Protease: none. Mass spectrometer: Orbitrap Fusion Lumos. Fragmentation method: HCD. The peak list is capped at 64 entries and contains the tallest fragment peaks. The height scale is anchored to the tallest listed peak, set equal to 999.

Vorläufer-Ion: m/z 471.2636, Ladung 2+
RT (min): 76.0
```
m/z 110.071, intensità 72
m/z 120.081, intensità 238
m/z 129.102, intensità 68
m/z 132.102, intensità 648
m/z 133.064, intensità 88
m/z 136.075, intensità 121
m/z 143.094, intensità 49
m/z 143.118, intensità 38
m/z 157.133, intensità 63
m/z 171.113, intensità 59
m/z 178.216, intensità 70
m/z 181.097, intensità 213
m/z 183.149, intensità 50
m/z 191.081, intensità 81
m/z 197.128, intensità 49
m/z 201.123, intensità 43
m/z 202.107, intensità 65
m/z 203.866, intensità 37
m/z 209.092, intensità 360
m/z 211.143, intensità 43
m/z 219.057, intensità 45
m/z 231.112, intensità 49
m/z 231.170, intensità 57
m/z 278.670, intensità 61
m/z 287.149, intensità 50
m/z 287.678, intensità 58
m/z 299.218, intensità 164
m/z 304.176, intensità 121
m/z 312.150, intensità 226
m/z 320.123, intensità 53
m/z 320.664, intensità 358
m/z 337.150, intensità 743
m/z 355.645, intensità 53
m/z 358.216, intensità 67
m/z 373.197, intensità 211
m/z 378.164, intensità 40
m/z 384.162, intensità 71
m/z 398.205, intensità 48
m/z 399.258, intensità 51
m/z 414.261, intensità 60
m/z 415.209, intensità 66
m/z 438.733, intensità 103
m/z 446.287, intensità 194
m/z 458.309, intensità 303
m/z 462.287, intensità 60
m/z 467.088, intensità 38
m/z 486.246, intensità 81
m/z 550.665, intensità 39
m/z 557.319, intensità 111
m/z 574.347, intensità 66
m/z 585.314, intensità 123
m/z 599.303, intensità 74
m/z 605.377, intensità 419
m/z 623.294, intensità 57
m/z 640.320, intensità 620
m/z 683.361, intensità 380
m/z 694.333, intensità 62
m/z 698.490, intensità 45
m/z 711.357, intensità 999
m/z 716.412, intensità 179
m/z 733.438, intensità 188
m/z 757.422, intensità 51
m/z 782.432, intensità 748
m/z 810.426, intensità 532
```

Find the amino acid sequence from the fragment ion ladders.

Precursor record: m/z 471.2636 | charge 2+ | neutral mass 940.513 Da.

y ions read from the C-terminal end; the starting point is water plus a proton (19.018):
y1 132.102: +113.084 = L/I
y2 231.170: +99.068 = V
y4 458.309: +227.139 = a gap that may be A + R, or L/I + N, or Q + V (this step gives no order)
y5 605.377: +147.068 = F
y6 733.438: +128.061 = Q
From the final y ion to the whole peptide (MH+): 208.08 = a gap that may be A + H (this step gives no order)

b ions, from the N-terminus, starting at a proton (1.007):
b2 209.092: +208.085 = a gap that may be A + H (this step gives no order)
b3 337.150: +128.058 = Q
b5 640.320: +303.170 = a gap that may be F + R (this step gives no order)
b6 711.357: +71.037 = A
b7 810.426: +99.069 = V
The gap from the last b ion to the whole peptide (MH+, less water) is 113.08, which corresponds to L/I

Between the cleavages of b 640.320 and y 458.309, by the precursor mass: 156.10 = R

Partial sequence: <208.085>QFRAVL. L stands for leucine or isoleucine, which have the same mass.

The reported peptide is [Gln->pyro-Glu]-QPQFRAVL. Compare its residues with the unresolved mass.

[Gln->pyro-Glu]-QP accounts for the 208.085 gap (calc. 208.085).
Whole peptide: calculated 940.513 Da, measured 940.513.

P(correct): 99%
Identified fragments:
m/z 711.36: b6
m/z 782.43: a7
m/z 337.15: b3
m/z 132.10: y1
m/z 640.32: b5
m/z 810.43: b7
m/z 605.38: y5
m/z 683.36: a6
m/z 209.09: b2
m/z 320.66: b5^2+
m/z 458.31: y4
m/z 120.08: immonium F
m/z 312.15: b5-17^2+
m/z 181.10: a2
m/z 733.44: y6
m/z 716.41: y6-17
m/z 304.18: int(FR)
m/z 191.08: b2-18
m/z 694.33: b6-17
m/z 171.11: int(AV)
m/z 231.17: y2
m/z 623.29: b5-17
m/z 320.12: b3-17
m/z 143.12: int(AV-28)